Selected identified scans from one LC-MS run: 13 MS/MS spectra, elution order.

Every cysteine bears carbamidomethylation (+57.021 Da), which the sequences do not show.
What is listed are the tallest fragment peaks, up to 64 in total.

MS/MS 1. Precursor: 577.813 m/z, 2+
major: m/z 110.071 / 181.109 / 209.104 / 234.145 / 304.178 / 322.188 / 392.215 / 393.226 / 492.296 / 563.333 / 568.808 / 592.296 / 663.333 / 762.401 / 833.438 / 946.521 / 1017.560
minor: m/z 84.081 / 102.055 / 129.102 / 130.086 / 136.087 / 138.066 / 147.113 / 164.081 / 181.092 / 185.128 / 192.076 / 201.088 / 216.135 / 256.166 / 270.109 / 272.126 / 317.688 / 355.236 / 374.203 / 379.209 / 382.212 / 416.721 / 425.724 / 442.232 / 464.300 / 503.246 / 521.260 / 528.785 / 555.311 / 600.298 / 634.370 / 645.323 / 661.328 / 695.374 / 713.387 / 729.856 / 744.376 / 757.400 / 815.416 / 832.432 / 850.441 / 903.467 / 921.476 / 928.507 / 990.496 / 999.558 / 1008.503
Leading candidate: HAIAVAAESASK [0.99]
Modifications: none; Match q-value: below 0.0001; Protein's organism: Toxoplasma gondii
Labelled peaks: imm(K-17) = 84.081; imm(E) = 102.055; imm(H) = 110.071; y1-18 = 129.102; y1-17 = 130.086; y1 = 147.113; a2 = 181.109; AI internal = 185.128; AE internal = 201.088; b2 = 209.104; y2-18 = 216.135; y2 = 234.145; AIA internal = 256.166; AAE internal = 272.126; b3-18 = 304.178; b7(2+) = 317.688; b3 = 322.188; AIAV internal = 355.236; y4-18 = 374.203; b8(2+) = 382.212; y4 = 392.215; b4 = 393.226; b9-18(2+) = 416.721; b9(2+) = 425.724; a5 = 464.300; b5 = 492.296; y5-18 = 503.246; y5 = 521.260; b6 = 563.333; p-18(2+) = 568.808; y6 = 592.296; b7 = 634.370; y7-18 = 645.323; y7 = 663.333; y8 = 762.401; b9-18 = 832.432; y9 = 833.438; b9 = 850.441; b10-18 = 903.467; b10 = 921.476; y10-18 = 928.507; y10 = 946.521; b11-18 = 990.496; y11-18 = 999.558; b11 = 1008.503; y11 = 1017.560

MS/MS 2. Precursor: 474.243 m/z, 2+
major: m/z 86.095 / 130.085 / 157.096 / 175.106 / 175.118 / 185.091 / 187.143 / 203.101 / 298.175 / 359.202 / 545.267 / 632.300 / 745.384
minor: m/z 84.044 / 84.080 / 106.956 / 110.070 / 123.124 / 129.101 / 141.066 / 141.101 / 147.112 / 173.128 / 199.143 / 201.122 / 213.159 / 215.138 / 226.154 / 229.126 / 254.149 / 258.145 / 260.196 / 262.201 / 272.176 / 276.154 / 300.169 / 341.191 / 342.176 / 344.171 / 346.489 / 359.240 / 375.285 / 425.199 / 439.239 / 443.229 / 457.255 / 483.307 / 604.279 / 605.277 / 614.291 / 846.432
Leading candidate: TTLSADPSR [0.99]
Modifications: none; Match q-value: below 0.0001; Protein's organism: Toxoplasma gondii
Labelled peaks: imm(L/I) = 86.095; LS-28 internal = 173.128; a2 = 175.106; y1 = 175.118; b2-18 = 185.091; TL-28 internal = 187.143; LS internal = 201.122; b2 = 203.101; TL internal = 215.138; b3-18 = 298.175; y3-18 = 341.191; y3-17 = 342.176; y3 = 359.202; y5 = 545.267; y6-18 = 614.291; y6 = 632.300; y7 = 745.384; y8 = 846.432

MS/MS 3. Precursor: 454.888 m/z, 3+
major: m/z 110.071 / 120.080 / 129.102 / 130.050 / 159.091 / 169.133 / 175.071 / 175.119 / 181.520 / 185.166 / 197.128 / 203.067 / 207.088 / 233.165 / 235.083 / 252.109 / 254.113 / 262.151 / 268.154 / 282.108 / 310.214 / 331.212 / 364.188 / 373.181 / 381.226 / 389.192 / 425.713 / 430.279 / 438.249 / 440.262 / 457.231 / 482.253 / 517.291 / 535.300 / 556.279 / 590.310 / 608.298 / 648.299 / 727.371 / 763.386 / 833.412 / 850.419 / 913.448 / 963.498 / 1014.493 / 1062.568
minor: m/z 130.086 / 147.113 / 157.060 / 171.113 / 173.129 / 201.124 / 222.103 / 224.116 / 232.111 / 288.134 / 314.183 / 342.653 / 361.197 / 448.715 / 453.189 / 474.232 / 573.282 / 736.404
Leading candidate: HNPTWHCVVGR [0.99]
Modifications: only the fixed ones; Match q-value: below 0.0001; Protein's organism: Toxoplasma gondii
Labelled peaks: imm(H) = 110.071; imm(W) = 159.091; y1 = 175.119; a2 = 224.116; b2-17 = 235.083; b2 = 252.109; y3-17 = 314.183; y3 = 331.212; y6(2+) = 364.188; y4 = 430.279; y7-17(2+) = 448.715; y7(2+) = 457.231; y9(2+) = 556.279; y5-17 = 573.282; y5 = 590.310; y6 = 727.371; y7 = 913.448; y8 = 1014.493

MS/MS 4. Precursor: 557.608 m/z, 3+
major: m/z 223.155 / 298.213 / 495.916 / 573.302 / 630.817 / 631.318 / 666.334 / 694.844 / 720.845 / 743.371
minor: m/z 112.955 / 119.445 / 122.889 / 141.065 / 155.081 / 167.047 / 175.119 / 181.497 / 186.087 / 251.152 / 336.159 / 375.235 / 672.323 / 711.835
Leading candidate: GGAPGADSSRPVEDVTR [0.90]
Modifications: none; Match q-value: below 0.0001; Protein's organism: Toxoplasma gondii
Labelled peaks: PG internal = 155.081; y1 = 175.119; b3 = 186.087; y3 = 375.235; y14(3+) = 495.916; y10(2+) = 573.302; y11(2+) = 630.817; y11(2+) iso1 = 631.318; y12(2+) = 666.334; y13(2+) = 694.844; y14(2+) = 743.371

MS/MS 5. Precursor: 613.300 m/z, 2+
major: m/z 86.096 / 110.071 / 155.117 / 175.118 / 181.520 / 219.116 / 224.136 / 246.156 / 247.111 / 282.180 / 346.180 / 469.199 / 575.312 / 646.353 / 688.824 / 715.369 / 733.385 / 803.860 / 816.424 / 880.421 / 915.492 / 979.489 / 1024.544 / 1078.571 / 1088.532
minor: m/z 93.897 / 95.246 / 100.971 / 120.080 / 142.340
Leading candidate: M(ox)VVM(ox)SATLDAR [0.99]
Modifications: oxidation on M1 and oxidation on M4; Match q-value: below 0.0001; Protein's organism: Toxoplasma gondii
Labelled peaks: imm(L/I) = 86.096; y1 = 175.118; a2 = 219.116; y2 = 246.156; b2 = 247.111; b3-64 = 282.180; b3 = 346.180; y5 = 575.312; y6 = 646.353; y7-18 = 715.369; y7 = 733.385; y8-64 = 816.424; y8 = 880.421; y9-64 = 915.492; y9 = 979.489

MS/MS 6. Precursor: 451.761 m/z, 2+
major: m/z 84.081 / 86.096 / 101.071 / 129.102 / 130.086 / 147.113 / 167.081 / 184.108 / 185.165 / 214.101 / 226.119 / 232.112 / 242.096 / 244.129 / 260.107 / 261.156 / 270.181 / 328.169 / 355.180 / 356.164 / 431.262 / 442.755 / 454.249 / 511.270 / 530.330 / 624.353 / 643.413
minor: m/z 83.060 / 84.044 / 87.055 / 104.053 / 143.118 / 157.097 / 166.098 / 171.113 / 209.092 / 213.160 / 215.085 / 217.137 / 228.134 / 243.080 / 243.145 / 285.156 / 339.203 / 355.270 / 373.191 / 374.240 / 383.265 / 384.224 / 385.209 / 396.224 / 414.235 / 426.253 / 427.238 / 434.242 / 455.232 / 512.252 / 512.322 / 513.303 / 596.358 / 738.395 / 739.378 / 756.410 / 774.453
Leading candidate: QMIVGINK [0.99]
Modifications: none; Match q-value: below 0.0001; Protein's organism: Toxoplasma gondii
Labelled peaks: imm(Q-17) = 84.044; imm(K-17) = 84.081; imm(L/I) = 86.096; imm(N) = 87.055; a1 = 101.071; imm(M) = 104.053; y1-18 = 129.102; y1-17 = 130.086; GI-28 internal = 143.118; y1 = 147.113; VG internal = 157.097; GI internal = 171.113; IV-28 internal = 185.165; IV internal = 213.160; IN internal = 228.134; a2 = 232.112; b2-18 = 242.096; b2-17 = 243.080; y2-18 = 243.145; y2-17 = 244.129; b2 = 260.107; y2 = 261.156; IVG internal = 270.181; GIN internal = 285.156; b3-18 = 355.180; b3-17 = 356.164; b3 = 373.191; y3 = 374.240; IVGI internal = 383.265; VGIN internal = 384.224; y4-17 = 414.235; y4 = 431.262; p-18(2+) = 442.755; b4-18 = 454.249; b4-17 = 455.232; b5-18 = 511.270; b5-17 = 512.252; y5-17 = 513.303; y5 = 530.330; b6-18 = 624.353; y6 = 643.413; b7-18 = 738.395; b7-17 = 739.378; b7 = 756.410; y7 = 774.453

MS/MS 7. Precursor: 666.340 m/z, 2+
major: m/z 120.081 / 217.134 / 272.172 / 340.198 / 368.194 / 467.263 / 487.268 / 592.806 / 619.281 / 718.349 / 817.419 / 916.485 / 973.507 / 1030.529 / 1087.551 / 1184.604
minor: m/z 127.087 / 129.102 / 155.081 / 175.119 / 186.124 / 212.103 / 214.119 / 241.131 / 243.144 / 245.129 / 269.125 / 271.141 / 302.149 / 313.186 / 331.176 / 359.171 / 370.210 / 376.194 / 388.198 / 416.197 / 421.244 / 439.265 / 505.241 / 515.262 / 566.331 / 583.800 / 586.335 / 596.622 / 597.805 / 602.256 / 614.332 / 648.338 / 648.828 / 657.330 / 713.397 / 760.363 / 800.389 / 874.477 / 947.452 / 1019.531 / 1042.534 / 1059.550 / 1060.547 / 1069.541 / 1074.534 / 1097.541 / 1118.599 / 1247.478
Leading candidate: FPGGGVVVNESGGR [0.99]
Modifications: none; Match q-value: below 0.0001; Protein's organism: Toxoplasma gondii
Labelled peaks: imm(F) = 120.081; PG-28 internal = 127.087; PG internal = 155.081; y1 = 175.119; VN-28 internal = 186.124; PGG internal = 212.103; VN internal = 214.119; a2 = 217.134; b2 = 245.129; PGGG internal = 269.125; GGGV internal = 271.141; b3 = 302.149; VVN internal = 313.186; a4 = 331.176; b4 = 359.171; PGGGV internal = 368.194; y4 = 376.194; a5 = 388.198; b5 = 416.197; PGGGVV internal = 467.263; a6 = 487.268; y5 = 505.241; b6 = 515.262; y13-18(2+) = 583.800; a7 = 586.335; y13(2+) = 592.806; y6-17 = 602.256; b7 = 614.332; y6 = 619.281; p-18(2+) = 657.330; b8 = 713.397; y7 = 718.349; y8-17 = 800.389; y8 = 817.419; y9 = 916.485; y10 = 973.507; y11 = 1030.529; y12-18 = 1069.541; y12 = 1087.551; y13 = 1184.604

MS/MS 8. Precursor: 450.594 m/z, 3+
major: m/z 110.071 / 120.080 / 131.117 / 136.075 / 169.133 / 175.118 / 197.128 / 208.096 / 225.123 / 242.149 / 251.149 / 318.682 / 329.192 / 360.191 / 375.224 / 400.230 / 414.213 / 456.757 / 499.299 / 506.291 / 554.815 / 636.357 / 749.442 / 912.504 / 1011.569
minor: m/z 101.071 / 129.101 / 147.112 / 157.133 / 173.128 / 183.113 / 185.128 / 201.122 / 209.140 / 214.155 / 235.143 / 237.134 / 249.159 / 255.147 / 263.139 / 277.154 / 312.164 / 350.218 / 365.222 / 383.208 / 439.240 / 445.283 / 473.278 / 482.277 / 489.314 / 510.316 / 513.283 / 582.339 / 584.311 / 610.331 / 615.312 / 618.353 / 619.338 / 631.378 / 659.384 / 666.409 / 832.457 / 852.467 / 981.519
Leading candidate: LQPVYLHVAGPR [0.99]
Modifications: none; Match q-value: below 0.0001; Protein's organism: Toxoplasma gondii
Labelled peaks: imm(Q) = 101.071; imm(H) = 110.071; imm(Y) = 136.075; PV-28 internal = 169.133; y1 = 175.118; PV internal = 197.128; HV-28 internal = 209.140; a2 = 214.155; b2-17 = 225.123; VY-28 internal = 235.143; HV internal = 237.134; b2 = 242.149; YL-28 internal = 249.159; LH internal = 251.149; y2-17 = 255.147; VY internal = 263.139; YL internal = 277.154; y3-17 = 312.164; y6(2+) = 318.682; y3 = 329.192; LHV internal = 350.218; PVY internal = 360.191; y7(2+) = 375.224; y4-17 = 383.208; y4 = 400.230; YLH internal = 414.213; y8(2+) = 456.757; PVYL internal = 473.278; y5-17 = 482.277; y5 = 499.299; y9(2+) = 506.291; VYLH internal = 513.283; y10(2+) = 554.815; b5-17 = 584.311; y11-17(2+) = 610.331; y6 = 636.357; y7 = 749.442; y8 = 912.504; y9 = 1011.569

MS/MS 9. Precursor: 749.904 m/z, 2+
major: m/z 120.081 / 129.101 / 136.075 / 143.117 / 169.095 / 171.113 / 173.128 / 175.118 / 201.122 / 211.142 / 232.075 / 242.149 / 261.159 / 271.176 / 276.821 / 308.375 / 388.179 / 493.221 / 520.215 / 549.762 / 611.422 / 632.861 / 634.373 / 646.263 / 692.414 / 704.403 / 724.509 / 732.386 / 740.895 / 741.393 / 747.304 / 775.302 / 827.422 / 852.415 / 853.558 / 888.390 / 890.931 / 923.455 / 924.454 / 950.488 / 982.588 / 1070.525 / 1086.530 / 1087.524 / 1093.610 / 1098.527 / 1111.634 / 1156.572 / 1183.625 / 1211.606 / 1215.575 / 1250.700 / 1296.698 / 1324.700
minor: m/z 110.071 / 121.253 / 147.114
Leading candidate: ACREEELPLLIR [0.99]
Modifications: only the fixed ones; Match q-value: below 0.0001; Protein's organism: Toxoplasma gondii
Labelled peaks: y1 = 175.118; LP internal = 211.142; b2 = 232.075; y2-17 = 271.176; b3 = 388.179; b8(2+) = 493.221; b9(2+) = 549.762; y5 = 611.422; y10(2+) = 634.373; b5 = 646.263; y6 = 724.509; p-18(2+) = 740.895; p-17(2+) = 741.393; a6 = 747.304; b6 = 775.302; y7 = 853.558; b7 = 888.390; y8 = 982.588; a9 = 1070.525; y9-18 = 1093.610; b9 = 1098.527; y9 = 1111.634; b10 = 1211.606; y10-17 = 1250.700; a11 = 1296.698; b11 = 1324.700

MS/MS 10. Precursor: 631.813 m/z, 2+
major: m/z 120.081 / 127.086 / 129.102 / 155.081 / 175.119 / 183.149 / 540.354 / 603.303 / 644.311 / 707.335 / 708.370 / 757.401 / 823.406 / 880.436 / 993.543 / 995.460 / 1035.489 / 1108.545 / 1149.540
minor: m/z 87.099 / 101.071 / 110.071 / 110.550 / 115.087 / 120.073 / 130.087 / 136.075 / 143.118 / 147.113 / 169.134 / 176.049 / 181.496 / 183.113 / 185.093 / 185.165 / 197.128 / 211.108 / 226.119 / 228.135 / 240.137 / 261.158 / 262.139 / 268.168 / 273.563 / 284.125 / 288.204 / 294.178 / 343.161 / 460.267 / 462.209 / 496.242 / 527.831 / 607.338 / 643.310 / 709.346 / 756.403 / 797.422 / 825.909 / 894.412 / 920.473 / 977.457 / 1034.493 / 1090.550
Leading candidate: GPLDGDTFWVR [0.99]
Modifications: none; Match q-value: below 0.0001; Protein's organism: Toxoplasma gondii
Labelled peaks: imm(F) = 120.081; a2 = 127.086; b2 = 155.081; y1 = 175.119; b3 = 268.168; y3 = 460.267; y10(2+) = 603.303; y4 = 607.338; y6 = 823.406; y7 = 880.436; y8-18 = 977.457; y8 = 995.460; y9-18 = 1090.550; y9 = 1108.545

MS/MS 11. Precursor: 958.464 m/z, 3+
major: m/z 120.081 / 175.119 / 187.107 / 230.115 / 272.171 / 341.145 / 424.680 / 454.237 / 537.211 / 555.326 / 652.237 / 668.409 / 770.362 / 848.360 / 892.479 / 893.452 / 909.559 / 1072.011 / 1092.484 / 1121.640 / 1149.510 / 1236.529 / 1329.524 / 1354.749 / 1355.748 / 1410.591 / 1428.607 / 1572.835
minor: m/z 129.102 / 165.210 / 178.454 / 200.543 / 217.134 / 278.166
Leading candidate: SVLPLNGLSPVQEESSSGPFPVDSCDR [0.90]
Modifications: only the fixed ones; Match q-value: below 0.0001; Protein's organism: Toxoplasma gondii
Labelled peaks: imm(F) = 120.081; y1 = 175.119; b2 = 187.107; y7(2+) = 424.680; y4 = 537.211; y5 = 652.237; y7 = 848.360; y9 = 1092.484; y10 = 1149.510; y11 = 1236.529; y13 = 1410.591

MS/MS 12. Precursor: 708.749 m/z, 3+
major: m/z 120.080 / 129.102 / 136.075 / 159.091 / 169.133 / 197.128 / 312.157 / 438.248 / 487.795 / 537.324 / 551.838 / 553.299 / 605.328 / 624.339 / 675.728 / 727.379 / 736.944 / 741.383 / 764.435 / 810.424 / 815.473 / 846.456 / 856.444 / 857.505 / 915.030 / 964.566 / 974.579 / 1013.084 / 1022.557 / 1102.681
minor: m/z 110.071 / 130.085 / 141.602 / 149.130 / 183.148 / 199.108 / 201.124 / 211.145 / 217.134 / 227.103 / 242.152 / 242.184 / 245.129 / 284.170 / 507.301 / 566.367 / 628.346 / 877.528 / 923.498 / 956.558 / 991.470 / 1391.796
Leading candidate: VPVDGALAWLKPLVQVPGHK [0.99]
Modifications: none; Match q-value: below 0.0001; Protein's organism: Toxoplasma gondii
Labelled peaks: imm(H) = 110.071; y1-18 = 129.102; y1-17 = 130.085; imm(W) = 159.091; a2 = 169.133; PL-28 internal = 183.148; b2 = 197.128; PL internal = 211.145; GAL internal = 242.152; y2 = 284.170; PVD internal = 312.157; y4 = 438.248; y9(2+) = 487.795; y5 = 537.324; y10(2+) = 551.838; PVDGAL internal = 553.299; y19(3+) = 675.728; y13(2+) = 736.944; y7 = 764.435; y16(2+) = 857.505; y8 = 877.528; y17(2+) = 915.030; y18(2+) = 964.566; y9 = 974.579; y19(2+) = 1013.084; b10 = 1022.557; y10 = 1102.681

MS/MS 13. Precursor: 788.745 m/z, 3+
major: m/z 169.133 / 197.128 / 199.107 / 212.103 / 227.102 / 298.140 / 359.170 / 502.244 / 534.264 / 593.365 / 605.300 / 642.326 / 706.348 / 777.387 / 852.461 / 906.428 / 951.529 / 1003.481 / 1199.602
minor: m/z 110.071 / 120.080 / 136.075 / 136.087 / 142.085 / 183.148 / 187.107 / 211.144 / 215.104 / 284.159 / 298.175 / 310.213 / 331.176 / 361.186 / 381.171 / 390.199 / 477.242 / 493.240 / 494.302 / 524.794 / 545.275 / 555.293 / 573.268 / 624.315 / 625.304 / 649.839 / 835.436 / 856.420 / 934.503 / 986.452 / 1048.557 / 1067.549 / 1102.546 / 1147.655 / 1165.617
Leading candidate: DVPNFPVSPLVPVPEATAGSQSR [0.99]
Modifications: none; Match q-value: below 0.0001; Protein's organism: Toxoplasma gondii
Labelled peaks: imm(F) = 120.080; VP-28 internal = 169.133; PL-28 internal = 183.148; a2 = 187.107; VP internal = 197.128; PE-28 internal = 199.107; PL internal = 211.144; PN internal = 212.103; b2 = 215.104; PE internal = 227.102; a3 = 284.159; PEA internal = 298.140; SPL internal = 298.175; PLV internal = 310.213; PNF internal = 359.170; y4 = 477.242; y10-18(2+) = 493.240; PVSPL internal = 494.302; y10(2+) = 502.244; y5 = 534.264; a5 = 545.275; PNFPV internal = 555.293; b5 = 573.268; PVSPLV internal = 593.365; y6 = 605.300; PNFPVS internal = 642.326; y13(2+) = 649.839; y7 = 706.348; y8 = 777.387; b8 = 856.420; y9 = 906.428; y10-17 = 986.452; y10 = 1003.481; y11 = 1102.546; b11 = 1165.617; y12 = 1199.602

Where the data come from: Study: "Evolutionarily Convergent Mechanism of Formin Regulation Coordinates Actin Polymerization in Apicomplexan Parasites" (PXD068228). Species sampled: Toxoplasma gondii ME49. Conditions of this sample: strain: ME49; extract: in-gel tryptic digest. The proteins had been digested by trypsin. Spectra were acquired on Orbitrap Eclipse.